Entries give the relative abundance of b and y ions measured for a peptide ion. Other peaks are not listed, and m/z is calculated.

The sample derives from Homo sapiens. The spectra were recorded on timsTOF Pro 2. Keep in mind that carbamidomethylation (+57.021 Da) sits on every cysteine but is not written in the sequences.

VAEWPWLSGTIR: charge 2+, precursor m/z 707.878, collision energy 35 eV
300.155 = 75 b3
486.235 = 45 b4
533.304 = 49 y5
583.287 = 51 b5
646.388 = 31 y6
832.468 = 29 y7
929.520 = 100 y8
969.483 = 17 b8
1115.600 = 36 y9

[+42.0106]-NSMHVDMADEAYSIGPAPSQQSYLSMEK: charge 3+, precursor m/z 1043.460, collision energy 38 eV
276.155 = 52 y2
407.196 = 39 y3
494.228 = 51 y4
607.312 = 45 y5
622.240 = 62 b11++
649.308 = 100 y11++
684.827 = 51 y12++
733.353 = 69 y13++
761.864 = 66 y14++
770.375 = 48 y6
818.406 = 58 y15++
857.407 = 31 y7
861.922 = 74 y16++
985.466 = 8 y8
1043.494 = 67 y19++
1113.525 = 43 y9
1200.557 = 34 y10
1297.609 = 27 y11
1465.699 = 54 y13
1522.721 = 34 y14

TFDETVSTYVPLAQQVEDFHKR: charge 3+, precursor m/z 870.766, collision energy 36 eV
249.123 = 89 b2
364.150 = 19 b3
587.341 = 40 y4
594.241 = 53 b5
693.309 = 84 b6
702.368 = 77 y5
734.389 = 100 y12++
831.411 = 60 y6
865.455 = 63 y14++
915.979 = 62 y15++
959.495 = 82 y16++
1058.538 = 16 y8
1181.587 = 77 y20++

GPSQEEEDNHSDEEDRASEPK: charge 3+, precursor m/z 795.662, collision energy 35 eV
244.166 = 100 y2
370.172 = 42 b4
687.378 = 45 y6
700.308 = 98 y12++
757.300 = 52 b7
757.329 = 99 y13++
802.405 = 35 y7
872.327 = 15 b8
943.885 = 56 y16++
1071.410 = 61 b19++

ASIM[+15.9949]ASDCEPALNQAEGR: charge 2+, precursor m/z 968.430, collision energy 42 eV
419.196 = 76 b4
432.220 = 50 y4
490.233 = 94 b5
577.265 = 17 b6
692.292 = 45 b7
955.496 = 77 y9
981.365 = 80 b9
1359.596 = 100 y12

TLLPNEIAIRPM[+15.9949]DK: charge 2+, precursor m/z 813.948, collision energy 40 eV
328.223 = 100 b3
506.228 = 58 y4
662.329 = 95 y5
668.361 = 57 b6
781.445 = 48 b7
846.450 = 45 y7
852.483 = 33 b8
959.534 = 48 y8
1121.668 = 46 b10
1299.673 = 22 y11

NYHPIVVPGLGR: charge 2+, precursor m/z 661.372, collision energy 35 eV
278.114 = 50 b2
415.172 = 100 b3
499.299 = 37 y5
512.225 = 47 b4
598.367 = 38 y6
625.309 = 50 b5
697.436 = 28 y7
724.378 = 50 b6
810.520 = 34 y8
823.446 = 44 b7
907.572 = 83 y9
1044.631 = 29 y10

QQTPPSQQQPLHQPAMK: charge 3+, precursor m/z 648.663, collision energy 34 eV
278.153 = 19 y2
356.184 = 27 y6++
358.172 = 30 b3
412.726 = 28 y7++
446.243 = 54 y4
461.252 = 28 y8++
574.302 = 33 y5
639.310 = 23 b6
653.340 = 24 y11++
711.361 = 19 y6
745.383 = 100 y13++
767.368 = 24 b7
793.909 = 50 y14++
824.445 = 13 y7
844.433 = 26 y15++
921.497 = 20 y8
1023.485 = 17 b9
1049.556 = 21 y9
1489.758 = 25 y13

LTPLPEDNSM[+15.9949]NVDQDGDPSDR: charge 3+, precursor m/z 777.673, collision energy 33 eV
237.619 = 41 y4++
290.146 = 35 y2
295.132 = 57 y5++
312.192 = 37 b3
377.178 = 43 y3
425.276 = 47 b4
445.186 = 41 y8++
474.231 = 100 y4
502.699 = 51 y9++
552.234 = 51 y10++
589.258 = 20 y5
609.255 = 33 y11++
646.279 = 89 y6
651.371 = 25 b6
726.289 = 43 y13++
761.306 = 74 y7
766.398 = 34 b7
783.310 = 35 y14++
880.441 = 24 b8
889.365 = 39 y8
905.345 = 26 y16++
953.871 = 39 y17++
1004.392 = 74 y9
1058.940 = 32 y19++
1103.460 = 26 y10
1109.464 = 40 y20++
1114.509 = 34 b10
1217.503 = 32 y11
1228.551 = 20 b11
1327.620 = 23 b12
1364.538 = 18 y12
1565.613 = 22 y14

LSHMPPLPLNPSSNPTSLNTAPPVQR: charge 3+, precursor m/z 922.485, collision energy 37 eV
469.223 = 84 b4
499.299 = 60 y4
596.352 = 76 y5
640.852 = 100 y12++
667.389 = 96 y6
741.389 = 60 y14++
776.412 = 48 b7
833.431 = 97 y16++
842.430 = 69 b16++
873.465 = 56 b8
882.479 = 50 y8
942.488 = 63 b18++
995.521 = 58 y19++
995.563 = 35 y9
999.509 = 52 b19++
1050.033 = 71 b20++
1082.595 = 58 y10
1085.552 = 45 b21++
1100.590 = 36 y21++
1100.592 = 70 b10
1183.643 = 67 y11
1280.696 = 72 y12
1485.752 = 51 b14

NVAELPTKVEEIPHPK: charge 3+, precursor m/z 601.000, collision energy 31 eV
244.166 = 55 y2
285.156 = 55 b3
478.277 = 63 y4
591.361 = 41 y5
637.859 = 99 y11++
720.404 = 85 y6
758.922 = 100 y13++
794.441 = 55 y14++

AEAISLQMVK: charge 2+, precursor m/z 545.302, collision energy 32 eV
272.124 = 44 b3
377.222 = 36 y3
385.208 = 29 b4
505.280 = 59 y4
618.364 = 58 y5
705.396 = 100 y6
818.480 = 65 y7
844.423 = 19 b8
889.518 = 69 y8

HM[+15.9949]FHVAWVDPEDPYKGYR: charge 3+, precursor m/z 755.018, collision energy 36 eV
285.102 = 56 b2
334.652 = 55 b5++
370.171 = 23 b6++
392.211 = 39 y6++
432.170 = 27 b3
449.725 = 65 y7++
463.211 = 84 b7++
512.745 = 44 b8++
523.299 = 42 y4
562.772 = 100 y9++
569.229 = 31 b4
570.258 = 35 b9++
620.286 = 42 y10++
668.297 = 39 b5
669.820 = 24 y11++
686.362 = 44 y5
739.334 = 42 b6
740.819 = 30 b12++
762.859 = 49 y12++
783.415 = 44 y6
898.442 = 27 y7
1027.484 = 19 y8
1124.537 = 29 y9
1139.509 = 15 b9
1239.564 = 24 y10

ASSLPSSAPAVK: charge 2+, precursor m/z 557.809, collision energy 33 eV
246.108 = 7 b3
246.181 = 9 y2
317.218 = 8 y3
359.193 = 6 b4
414.271 = 40 y4
456.245 = 5 b5
485.308 = 16 y5
543.277 = 5 b6
572.340 = 7 y6
630.309 = 4 b7
659.372 = 19 y7
701.346 = 3 b8
756.425 = 100 y8
869.509 = 4 y9
956.541 = 6 y10
968.505 = 5 b11
1043.573 = 3 y11